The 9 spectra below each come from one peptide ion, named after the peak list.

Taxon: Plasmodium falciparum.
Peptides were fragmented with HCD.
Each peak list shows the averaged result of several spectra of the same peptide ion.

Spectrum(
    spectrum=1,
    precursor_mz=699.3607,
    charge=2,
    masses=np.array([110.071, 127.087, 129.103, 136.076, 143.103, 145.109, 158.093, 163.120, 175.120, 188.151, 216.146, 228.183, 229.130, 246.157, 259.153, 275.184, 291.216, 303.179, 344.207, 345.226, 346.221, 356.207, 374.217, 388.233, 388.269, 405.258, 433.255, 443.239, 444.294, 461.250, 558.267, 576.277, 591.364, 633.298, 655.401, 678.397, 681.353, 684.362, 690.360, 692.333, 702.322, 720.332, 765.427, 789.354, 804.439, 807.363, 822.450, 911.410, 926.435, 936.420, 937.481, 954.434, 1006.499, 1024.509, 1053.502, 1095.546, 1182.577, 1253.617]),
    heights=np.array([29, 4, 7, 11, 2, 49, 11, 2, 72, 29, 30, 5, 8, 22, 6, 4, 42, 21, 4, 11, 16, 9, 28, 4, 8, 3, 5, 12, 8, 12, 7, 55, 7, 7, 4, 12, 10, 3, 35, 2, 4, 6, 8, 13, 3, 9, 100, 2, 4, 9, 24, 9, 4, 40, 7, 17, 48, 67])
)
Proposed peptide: (itraq4)-ASASDGSSFVVAR
Estimated confidence: 0.99
Close rivals: none found
Share of listed intensity explained: 79%; Bonds covered: 12 of 12; Residues whose order the peaks leave open: none
Marked peaks: 145.11 cleaved tag, 158.09 y1-NH3, 175.12 y1, 188.15 a1, 216.15 b1, 229.13 y2-NH3, 246.16 y2, 275.18 a2, 303.18 b2, 345.23 y3, 346.22 a3, 356.21 b3-H2O, 374.22 b3, 433.26 a4, 443.24 b4-H2O, 444.29 y4, 461.25 b4, 558.27 b5-H2O, 576.28 b5, 591.36 y5, 633.30 b6, 678.40 y6, 690.36 precursor-H2O(2+), 692.33 a7, 702.32 b7-H2O, 720.33 b7, 765.43 y7, 789.35 b8-H2O, 804.44 y8-H2O, 807.36 b8, 822.45 y8, 926.44 a9, 936.42 b9-H2O, 937.48 y9, 954.43 b9, 1006.50 y10-H2O, 1024.51 y10, 1053.50 b10, 1095.55 y11, 1182.58 y12

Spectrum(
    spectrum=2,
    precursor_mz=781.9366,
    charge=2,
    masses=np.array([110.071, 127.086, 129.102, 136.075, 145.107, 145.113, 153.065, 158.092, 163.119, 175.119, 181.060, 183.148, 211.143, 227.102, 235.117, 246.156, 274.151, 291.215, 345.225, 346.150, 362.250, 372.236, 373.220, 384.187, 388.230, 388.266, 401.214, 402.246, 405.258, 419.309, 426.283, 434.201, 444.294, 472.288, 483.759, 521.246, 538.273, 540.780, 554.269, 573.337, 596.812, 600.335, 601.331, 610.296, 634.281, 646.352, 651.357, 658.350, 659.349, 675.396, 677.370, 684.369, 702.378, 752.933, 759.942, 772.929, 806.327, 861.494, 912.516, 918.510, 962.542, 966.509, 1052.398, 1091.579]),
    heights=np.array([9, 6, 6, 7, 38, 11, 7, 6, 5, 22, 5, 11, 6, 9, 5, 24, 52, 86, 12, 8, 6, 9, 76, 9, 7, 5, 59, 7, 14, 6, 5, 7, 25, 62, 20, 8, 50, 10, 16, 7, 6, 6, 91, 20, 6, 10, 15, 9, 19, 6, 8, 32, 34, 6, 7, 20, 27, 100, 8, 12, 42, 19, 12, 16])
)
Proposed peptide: (itraq4)-EVVETPLLHPER
Estimated confidence: 0.99
Close rivals: none found
Share of listed intensity explained: 67%; Bonds covered: 9 of 11; Residues whose order the peaks leave open: P6-L7, P10-E11
Marked peaks: 110.07 Imm-H, 145.11 cleaved tag, 158.09 y1-NH3, 175.12 y1, 183.15 int. PL-CO, 211.14 int. PL, 227.10 int. PE, 235.12 int. HP, 246.16 a1, 274.15 b1, 345.23 a2, 373.22 b2, 384.19 y3-NH3, 401.21 y3, 444.29 a3, 472.29 b3, 521.25 y4-NH3, 538.27 y4, 573.34 a4, 601.33 b4, 651.36 y5, 684.37 b5-H2O, 702.38 b5, 772.93 precursor-H2O(2+), 861.49 y7, 912.52 b7, 962.54 y8, 1091.58 y9

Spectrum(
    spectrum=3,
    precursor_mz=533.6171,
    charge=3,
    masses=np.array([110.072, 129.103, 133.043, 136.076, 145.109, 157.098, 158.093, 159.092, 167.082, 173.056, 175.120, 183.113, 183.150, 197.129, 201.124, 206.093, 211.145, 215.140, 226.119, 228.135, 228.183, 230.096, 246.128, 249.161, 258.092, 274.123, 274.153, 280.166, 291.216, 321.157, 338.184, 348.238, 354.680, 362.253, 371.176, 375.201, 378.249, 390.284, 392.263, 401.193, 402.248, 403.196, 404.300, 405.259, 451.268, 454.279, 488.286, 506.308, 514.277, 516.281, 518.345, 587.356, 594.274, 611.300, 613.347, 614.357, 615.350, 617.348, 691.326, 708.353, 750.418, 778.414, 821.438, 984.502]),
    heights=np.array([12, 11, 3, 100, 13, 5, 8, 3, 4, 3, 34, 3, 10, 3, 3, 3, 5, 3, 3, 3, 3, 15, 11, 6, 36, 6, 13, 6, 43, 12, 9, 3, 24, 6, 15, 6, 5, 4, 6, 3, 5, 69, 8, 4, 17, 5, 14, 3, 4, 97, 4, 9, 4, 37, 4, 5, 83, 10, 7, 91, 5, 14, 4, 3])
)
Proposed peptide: (itraq4)-EEIVYLPC(cam)IYR
Estimated confidence: 0.99
Close rivals: none found
Share of listed intensity explained: 80%; Bonds covered: 10 of 10; Residues whose order the peaks leave open: none
Marked peaks: 133.04 Imm-C(cam), 136.08 Imm-Y, 145.11 cleaved tag, 158.09 y1-NH3, 175.12 y1, 183.15 int. LP-CO, 211.15 int. LP, 230.10 int. PC(cam)-CO, 246.13 int. C(cam)I-CO, 258.09 int. PC(cam), 274.12 int. C(cam)I, 274.15 b1, 321.16 y2-NH3, 338.18 y2, 354.68 y5(2+), 371.18 int. LPC(cam), 375.20 a2, 403.20 b2, 451.27 y3, 488.29 a3, 516.28 b3, 587.36 a4, 594.27 y4-NH3, 611.30 y4, 615.35 b4, 691.33 y5-NH3, 708.35 y5, 750.42 a5, 778.41 b5, 821.44 y6, 984.50 y7

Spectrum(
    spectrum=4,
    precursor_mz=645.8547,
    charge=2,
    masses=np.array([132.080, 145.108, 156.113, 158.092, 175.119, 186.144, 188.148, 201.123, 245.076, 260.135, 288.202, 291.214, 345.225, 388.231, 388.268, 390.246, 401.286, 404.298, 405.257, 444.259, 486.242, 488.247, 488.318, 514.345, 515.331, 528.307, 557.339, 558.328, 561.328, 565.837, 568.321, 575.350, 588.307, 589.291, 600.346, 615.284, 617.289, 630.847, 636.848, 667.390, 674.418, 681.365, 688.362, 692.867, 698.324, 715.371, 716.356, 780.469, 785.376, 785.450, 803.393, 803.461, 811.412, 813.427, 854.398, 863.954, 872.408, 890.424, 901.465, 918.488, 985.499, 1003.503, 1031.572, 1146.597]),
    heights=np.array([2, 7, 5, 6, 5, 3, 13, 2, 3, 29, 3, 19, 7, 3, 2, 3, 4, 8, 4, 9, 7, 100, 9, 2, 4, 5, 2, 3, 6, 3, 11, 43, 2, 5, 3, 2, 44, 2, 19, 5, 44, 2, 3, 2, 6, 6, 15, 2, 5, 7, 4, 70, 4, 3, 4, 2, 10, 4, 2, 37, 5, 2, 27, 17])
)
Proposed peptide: (itraq4)-DIDEVSSLLR
Estimated confidence: 0.99
Close rivals: none found
Share of listed intensity explained: 75%; Bonds covered: 9 of 9; Residues whose order the peaks leave open: none
Marked peaks: 145.11 cleaved tag, 158.09 y1-NH3, 175.12 y1, 201.12 int. SL, 245.08 int. DE, 260.14 b1, 288.20 y2, 345.23 a2, 401.29 y3, 488.25 b3, 488.32 y4, 557.34 y5-H2O, 558.33 y5-NH3, 575.35 y5, 589.29 a4, 617.29 b4, 636.85 precursor-H2O(2+), 674.42 y6, 688.36 a5, 716.36 b5, 785.38 b6-H2O, 785.45 y7-H2O, 803.39 b6, 803.46 y7, 872.41 b7-H2O, 890.42 b7, 901.47 y8-NH3, 918.49 y8, 985.50 b8-H2O, 1003.50 b8, 1031.57 y9

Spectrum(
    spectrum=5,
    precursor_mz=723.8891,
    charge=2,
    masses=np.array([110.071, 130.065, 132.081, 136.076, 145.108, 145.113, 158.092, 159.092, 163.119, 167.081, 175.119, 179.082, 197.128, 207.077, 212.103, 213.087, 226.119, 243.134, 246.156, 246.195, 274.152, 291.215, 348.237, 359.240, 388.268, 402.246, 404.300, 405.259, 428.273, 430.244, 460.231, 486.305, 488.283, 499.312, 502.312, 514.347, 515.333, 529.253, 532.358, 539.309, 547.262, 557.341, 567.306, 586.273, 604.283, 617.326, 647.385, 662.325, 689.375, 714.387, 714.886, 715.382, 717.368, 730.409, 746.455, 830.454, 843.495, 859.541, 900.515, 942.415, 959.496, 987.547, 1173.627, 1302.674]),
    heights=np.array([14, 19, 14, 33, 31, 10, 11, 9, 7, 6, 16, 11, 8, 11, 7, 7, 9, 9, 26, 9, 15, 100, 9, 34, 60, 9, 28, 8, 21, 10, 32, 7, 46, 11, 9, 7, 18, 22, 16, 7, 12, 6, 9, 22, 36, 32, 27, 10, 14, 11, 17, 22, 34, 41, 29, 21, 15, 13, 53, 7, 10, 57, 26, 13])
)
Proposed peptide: (itraq4)-EWSGLLEELAR
Estimated confidence: 0.99
Close rivals: none found
Share of listed intensity explained: 52%; Bonds covered: 10 of 10; Residues whose order the peaks leave open: none
Marked peaks: 145.11 cleaved tag, 158.09 y1-NH3, 159.09 Imm-W, 175.12 y1, 243.13 int. LE, 246.16 y2, 274.15 b1, 359.24 y3, 460.23 b2, 488.28 y4, 529.25 b3-H2O, 547.26 b3, 586.27 b4-H2O, 604.28 b4, 617.33 y5, 689.38 a5, 714.89 precursor-H2O(2+), 715.38 precursor-NH3(2+), 717.37 b5, 730.41 y6, 830.45 b6, 843.50 y7, 900.52 y8, 959.50 b7, 987.55 y9, 1173.63 y10

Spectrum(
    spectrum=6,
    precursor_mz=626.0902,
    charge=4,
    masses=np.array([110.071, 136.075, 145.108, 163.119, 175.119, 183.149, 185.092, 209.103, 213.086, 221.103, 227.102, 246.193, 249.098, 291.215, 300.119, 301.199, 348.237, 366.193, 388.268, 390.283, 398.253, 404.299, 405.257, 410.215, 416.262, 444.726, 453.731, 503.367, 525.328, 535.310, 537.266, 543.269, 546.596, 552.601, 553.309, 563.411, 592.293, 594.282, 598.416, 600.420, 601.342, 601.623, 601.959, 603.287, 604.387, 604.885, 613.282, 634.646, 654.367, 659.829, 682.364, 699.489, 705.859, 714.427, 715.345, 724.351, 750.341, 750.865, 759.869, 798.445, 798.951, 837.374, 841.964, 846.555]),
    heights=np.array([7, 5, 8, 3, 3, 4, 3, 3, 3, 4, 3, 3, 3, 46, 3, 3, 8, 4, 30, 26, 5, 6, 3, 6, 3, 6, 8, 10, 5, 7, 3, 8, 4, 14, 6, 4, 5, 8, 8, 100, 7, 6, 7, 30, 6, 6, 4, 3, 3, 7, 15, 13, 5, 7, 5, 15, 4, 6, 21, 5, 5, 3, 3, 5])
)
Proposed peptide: (itraq4)-AISHEHSPSDLEAHFVPLVK(itraq4)
Estimated confidence: 0.99
Close rivals: none found
Share of listed intensity explained: 77%; Bonds covered: 14 of 19; Residues whose order the peaks leave open: A1-S3, H4-E5, P8-D10
Marked peaks: 110.07 Imm-H, 145.11 cleaved tag, 185.09 int. SP, 209.10 int. AH, 291.22 y1, 300.12 int. PSD, 388.27 a3, 390.28 y2, 398.25 b3-H2O, 410.22 b6(2+), 416.26 b3, 444.73 b7-H2O(2+), 453.73 b7(2+), 503.37 y3, 535.31 b4-H2O, 552.60 b14(3+), 594.28 b10-H2O(2+), 600.42 y4, 601.62 b15(3+), 601.96 b15(3+)+i, 603.29 b10(2+), 613.28 int. PSDLEA, 634.65 b16(3+), 654.37 a5, 659.83 b11(2+), 682.36 b5, 699.49 y5, 715.35 b12-H2O(2+), 724.35 b12(2+), 750.87 b13-H2O(2+), 759.87 b13(2+), 798.45 y13(2+), 798.95 y13(2+)+i, 841.96 y14(2+), 846.56 y6

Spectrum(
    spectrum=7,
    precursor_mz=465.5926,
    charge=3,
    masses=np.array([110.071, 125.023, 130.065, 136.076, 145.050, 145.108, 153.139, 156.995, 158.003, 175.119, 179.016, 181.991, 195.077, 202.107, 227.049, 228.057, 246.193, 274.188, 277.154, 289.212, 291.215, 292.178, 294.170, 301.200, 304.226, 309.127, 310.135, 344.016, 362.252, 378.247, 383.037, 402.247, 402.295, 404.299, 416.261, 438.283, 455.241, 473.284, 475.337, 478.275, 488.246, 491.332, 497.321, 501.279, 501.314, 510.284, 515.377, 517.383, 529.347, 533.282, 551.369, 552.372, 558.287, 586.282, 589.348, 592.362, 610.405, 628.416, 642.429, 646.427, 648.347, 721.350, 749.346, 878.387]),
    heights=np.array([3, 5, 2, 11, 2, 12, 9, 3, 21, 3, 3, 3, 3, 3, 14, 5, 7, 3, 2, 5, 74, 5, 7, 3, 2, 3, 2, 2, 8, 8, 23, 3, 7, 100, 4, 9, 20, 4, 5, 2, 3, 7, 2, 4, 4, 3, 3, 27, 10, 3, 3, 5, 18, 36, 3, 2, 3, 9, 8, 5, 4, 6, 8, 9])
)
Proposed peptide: (itraq4)-FYMYEILK(itraq4)
Estimated confidence: 0.99
Close rivals: none found
Share of listed intensity explained: 57%; Bonds covered: 7 of 7; Residues whose order the peaks leave open: none
Marked peaks: 136.08 Imm-Y, 145.11 cleaved tag, 274.19 y1-NH3, 291.22 y1, 292.18 b1, 404.30 y2, 455.24 b2, 517.38 y3, 558.29 a3, 586.28 b3, 628.42 y4-H2O, 646.43 y4, 721.35 a4, 749.35 b4, 878.39 b5

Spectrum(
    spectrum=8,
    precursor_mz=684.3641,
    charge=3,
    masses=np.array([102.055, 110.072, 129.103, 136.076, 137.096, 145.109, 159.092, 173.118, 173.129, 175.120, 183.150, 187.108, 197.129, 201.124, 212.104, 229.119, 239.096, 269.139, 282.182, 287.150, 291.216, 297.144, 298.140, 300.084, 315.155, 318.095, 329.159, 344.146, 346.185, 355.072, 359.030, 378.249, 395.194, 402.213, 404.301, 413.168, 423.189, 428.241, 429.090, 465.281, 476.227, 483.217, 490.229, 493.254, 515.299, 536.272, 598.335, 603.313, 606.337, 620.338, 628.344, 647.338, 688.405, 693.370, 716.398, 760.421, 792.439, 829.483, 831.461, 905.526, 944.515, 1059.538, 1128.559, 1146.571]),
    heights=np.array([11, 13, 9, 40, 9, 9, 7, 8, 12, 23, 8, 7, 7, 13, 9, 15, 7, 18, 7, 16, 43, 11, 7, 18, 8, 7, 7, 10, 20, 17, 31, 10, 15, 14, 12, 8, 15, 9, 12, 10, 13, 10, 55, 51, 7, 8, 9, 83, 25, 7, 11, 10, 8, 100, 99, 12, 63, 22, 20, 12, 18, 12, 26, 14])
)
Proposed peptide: (itraq4)-ETDLLLDDSLVSIFGNR
Estimated confidence: 0.99
Close rivals: none found
Share of listed intensity explained: 61%; Bonds covered: 13 of 16; Residues whose order the peaks leave open: E1-D3, G15-N16
Marked peaks: 102.06 Imm-E, 145.11 cleaved tag, 173.13 int. SL-CO, 175.12 y1, 187.11 int. VS, 201.12 int. SL, 229.12 int. DL, 300.08 int. DDS-H2O, 318.10 int. DDS, 329.16 y3-NH3, 344.15 int. LDD, 346.19 y3, 476.23 y4-NH3, 490.23 b3, 493.25 y4, 603.31 b4, 606.34 y5, 688.41 a5, 693.37 y6, 716.40 b5, 792.44 y7, 829.48 b6, 905.53 y8, 944.52 b7, 1059.54 b8, 1128.56 b9-H2O, 1146.57 b9

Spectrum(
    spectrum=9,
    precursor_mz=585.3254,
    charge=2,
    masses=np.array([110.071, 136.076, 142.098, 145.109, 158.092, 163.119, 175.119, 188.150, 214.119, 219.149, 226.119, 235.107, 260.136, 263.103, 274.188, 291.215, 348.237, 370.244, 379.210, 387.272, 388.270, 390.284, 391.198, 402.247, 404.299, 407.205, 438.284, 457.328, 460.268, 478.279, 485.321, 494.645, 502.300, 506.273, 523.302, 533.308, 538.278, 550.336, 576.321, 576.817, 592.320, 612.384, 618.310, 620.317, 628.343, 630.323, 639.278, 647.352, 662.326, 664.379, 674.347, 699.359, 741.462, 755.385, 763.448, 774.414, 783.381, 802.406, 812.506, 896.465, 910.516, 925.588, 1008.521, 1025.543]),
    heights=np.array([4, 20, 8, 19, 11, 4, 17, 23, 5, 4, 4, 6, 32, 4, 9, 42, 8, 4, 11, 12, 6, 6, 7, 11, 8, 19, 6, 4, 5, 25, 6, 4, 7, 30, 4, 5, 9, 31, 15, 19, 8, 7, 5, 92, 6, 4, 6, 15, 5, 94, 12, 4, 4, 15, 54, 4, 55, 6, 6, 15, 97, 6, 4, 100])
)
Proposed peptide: (itraq4)-DFVNYLVR
Estimated confidence: 0.99
Close rivals: none found
Share of listed intensity explained: 68%; Bonds covered: 7 of 7; Residues whose order the peaks leave open: none
Marked peaks: 136.08 Imm-Y, 145.11 cleaved tag, 158.09 y1-NH3, 175.12 y1, 214.12 int. VN, 260.14 b1, 274.19 y2, 370.24 y3-NH3, 379.21 a2, 387.27 y3, 388.27 y3+i, 391.20 int. NYL, 407.21 b2, 478.28 a3, 506.27 b3, 533.31 y4-NH3, 550.34 y4, 576.32 precursor-H2O(2+), 576.82 precursor-NH3(2+), 592.32 a4, 620.32 b4, 647.35 y5-NH3, 664.38 y5, 755.39 a5, 763.45 y6, 783.38 b5, 896.47 b6, 910.52 y7